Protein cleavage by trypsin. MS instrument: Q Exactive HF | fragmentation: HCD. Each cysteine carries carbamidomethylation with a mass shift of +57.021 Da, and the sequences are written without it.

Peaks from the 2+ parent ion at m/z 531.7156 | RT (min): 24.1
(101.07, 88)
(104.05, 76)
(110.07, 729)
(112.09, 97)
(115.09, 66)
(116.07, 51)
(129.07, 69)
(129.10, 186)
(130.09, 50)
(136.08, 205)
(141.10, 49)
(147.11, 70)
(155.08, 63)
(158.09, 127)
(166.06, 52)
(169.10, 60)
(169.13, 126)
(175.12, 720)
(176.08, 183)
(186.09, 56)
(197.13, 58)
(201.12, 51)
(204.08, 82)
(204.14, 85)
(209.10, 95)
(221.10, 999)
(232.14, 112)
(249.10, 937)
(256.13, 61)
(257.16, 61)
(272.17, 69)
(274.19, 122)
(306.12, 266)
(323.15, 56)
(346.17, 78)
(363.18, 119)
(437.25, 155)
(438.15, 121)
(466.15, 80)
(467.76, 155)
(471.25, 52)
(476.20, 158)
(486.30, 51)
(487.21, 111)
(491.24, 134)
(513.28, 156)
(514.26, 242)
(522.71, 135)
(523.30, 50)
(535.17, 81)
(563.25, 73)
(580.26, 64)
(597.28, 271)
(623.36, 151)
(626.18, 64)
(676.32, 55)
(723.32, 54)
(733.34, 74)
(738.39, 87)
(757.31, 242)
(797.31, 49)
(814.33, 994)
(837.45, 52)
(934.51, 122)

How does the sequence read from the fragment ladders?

The neutral mass calculated from the precursor m/z 531.7156 and charge 2+ is 1061.417 Da.

y series, C-terminal end first, starting from the mass of water plus a proton (19.018):
y1 175.12: +156.10 = R
y2 274.19: +99.07 = V
y3 437.25: +163.06 = Y
y4 597.28: +160.03 = C(+57.02)
y5 757.31: +160.03 = C(+57.02)
y6 814.33: +57.02 = G
From the last y ion to the whole peptide (MH+): 248.09 = possibly M(+15.99) + T

b series, read from the N-terminus, beginning at a proton (1.007):
b2 249.10: +248.09 = possibly M(+15.99) + T
b3 306.12: +57.02 = G
b4 466.15: +160.03 = C(+57.02)
b5 626.18: +160.03 = C(+57.02)
Spacing between the final b ion and MH+ minus water: 418.23 = residues not identified by this step

These steps get as far as (248.09 Da)GCCYVR, leaving the gaps open.

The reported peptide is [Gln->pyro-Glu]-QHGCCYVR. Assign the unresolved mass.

[Gln->pyro-Glu]-QH accounts for the 248.09 gap (calc. 248.091).
Its calculated mass is 1061.417 Da, and the precursor gives 1061.417.

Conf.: high
Marked peaks: a2 at 221.10 | y6 at 814.33 | b2 at 249.10 | Imm-H at 110.07 | y1 at 175.12 | y4 at 597.28 | b3 at 306.12 | y5 at 757.31 | Imm-Y at 136.08 | y7^2+ at 476.20 | y3 at 437.25 | parent-H2O^2+ at 522.71 | y1-NH3 at 158.09 | y2 at 274.19 | a4 at 438.15 | Imm-R-NH3 at 112.09 | Imm-Q at 101.07 | b4 at 466.15 | y4-NH3 at 580.26 | b5 at 626.18 | y2-NH3 at 257.16 | y6-NH3 at 797.31